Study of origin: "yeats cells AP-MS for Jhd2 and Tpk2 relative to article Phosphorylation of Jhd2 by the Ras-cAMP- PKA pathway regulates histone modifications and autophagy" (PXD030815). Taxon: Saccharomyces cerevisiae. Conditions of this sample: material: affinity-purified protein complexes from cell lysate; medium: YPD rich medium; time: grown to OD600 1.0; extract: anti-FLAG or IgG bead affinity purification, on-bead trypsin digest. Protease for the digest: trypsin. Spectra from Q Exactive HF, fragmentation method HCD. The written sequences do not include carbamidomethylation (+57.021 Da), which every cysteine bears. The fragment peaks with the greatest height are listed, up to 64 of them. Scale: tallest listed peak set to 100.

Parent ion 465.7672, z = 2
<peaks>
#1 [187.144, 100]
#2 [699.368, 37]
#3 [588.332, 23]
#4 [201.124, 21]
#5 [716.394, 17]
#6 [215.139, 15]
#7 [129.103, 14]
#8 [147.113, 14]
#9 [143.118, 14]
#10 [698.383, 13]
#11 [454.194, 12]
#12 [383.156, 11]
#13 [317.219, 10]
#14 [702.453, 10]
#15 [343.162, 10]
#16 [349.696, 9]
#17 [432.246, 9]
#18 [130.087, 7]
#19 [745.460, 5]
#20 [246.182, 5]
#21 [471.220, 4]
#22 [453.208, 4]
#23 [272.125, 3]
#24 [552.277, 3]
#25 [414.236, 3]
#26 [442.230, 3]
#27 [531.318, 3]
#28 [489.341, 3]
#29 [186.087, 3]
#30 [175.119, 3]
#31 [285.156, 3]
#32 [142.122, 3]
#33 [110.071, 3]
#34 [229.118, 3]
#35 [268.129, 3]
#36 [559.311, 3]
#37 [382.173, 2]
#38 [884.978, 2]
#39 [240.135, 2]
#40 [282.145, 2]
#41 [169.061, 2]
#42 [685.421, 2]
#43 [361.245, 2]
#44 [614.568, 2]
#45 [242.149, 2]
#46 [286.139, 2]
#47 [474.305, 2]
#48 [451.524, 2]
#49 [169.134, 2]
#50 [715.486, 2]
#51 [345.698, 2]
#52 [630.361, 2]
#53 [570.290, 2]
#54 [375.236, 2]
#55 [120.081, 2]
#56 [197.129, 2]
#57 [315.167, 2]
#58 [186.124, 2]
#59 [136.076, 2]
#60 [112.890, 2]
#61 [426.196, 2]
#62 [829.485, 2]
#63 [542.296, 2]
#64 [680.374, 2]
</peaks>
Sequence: TLQGVDAVK, high, 99%
Cleavages seen: 8 of 8
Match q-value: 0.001
Observed mass: 929.520 Da
Order not shown by the fragments: none
What each peak is: 129.103 [y1-H2O], 130.087 [y1-NH3], 147.113 [y1], 186.087 [int QG], 187.144 [a2], 197.129 [b2-H2O], 215.139 [b2], 242.149 [int LQ], 246.182 [y2], 272.125 [int GVD], 285.156 [int QGV], 286.139 [int VDA], 317.219 [y3], 343.162 [int GVDA], 349.696 [y7-H2O++], 414.236 [y4-H2O], 432.246 [y4], 531.318 [y5], 588.332 [y6], 698.383 [y7-H2O], 699.368 [y7-NH3], 716.394 [y7], 829.485 [y8]